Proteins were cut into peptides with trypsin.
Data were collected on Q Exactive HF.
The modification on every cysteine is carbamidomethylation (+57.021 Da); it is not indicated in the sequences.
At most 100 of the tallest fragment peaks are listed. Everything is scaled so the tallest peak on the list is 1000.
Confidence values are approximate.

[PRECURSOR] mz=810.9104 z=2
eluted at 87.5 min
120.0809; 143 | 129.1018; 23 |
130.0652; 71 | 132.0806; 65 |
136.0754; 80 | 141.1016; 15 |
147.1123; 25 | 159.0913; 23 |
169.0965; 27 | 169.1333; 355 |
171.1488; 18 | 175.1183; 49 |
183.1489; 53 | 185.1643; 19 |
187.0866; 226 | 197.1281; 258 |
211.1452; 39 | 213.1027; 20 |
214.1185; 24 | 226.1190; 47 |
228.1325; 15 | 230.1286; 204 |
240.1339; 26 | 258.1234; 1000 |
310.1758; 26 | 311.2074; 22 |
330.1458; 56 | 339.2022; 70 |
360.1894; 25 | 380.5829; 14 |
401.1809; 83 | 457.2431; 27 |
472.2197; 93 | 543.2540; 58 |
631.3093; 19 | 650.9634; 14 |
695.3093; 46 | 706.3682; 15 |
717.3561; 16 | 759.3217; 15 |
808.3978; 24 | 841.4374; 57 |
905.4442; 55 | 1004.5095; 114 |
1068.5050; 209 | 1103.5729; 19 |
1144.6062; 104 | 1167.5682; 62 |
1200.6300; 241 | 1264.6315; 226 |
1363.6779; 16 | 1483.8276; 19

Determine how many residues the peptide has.
Length: 13 residues.

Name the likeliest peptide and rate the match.
AWVPVYSTM(+15.99)IFYK (confidence 99%)

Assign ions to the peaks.
y1 = 147.1123, y2 = 310.1758, y3 = 457.2431, y5 = 717.3561, y7 = 905.4442, y8 = 1068.5050, y9 = 1167.5682, y10 = 1264.6315, y11 = 1363.6779, b2 = 258.1234, y1-H2O = 129.1018, y7-CH4SO = 841.4374, y8-CH4SO = 1004.5095, y9-CH4SO = 1103.5729, y10-CH4SO = 1200.6300, a2 = 230.1286, VP-CO internal = 169.1333, VP internal = 197.1281, PVY internal = 360.1894, PVYSTM(+15.99) internal = 695.3093, immonium F = 120.0809, immonium Y = 136.0754, immonium W = 159.0913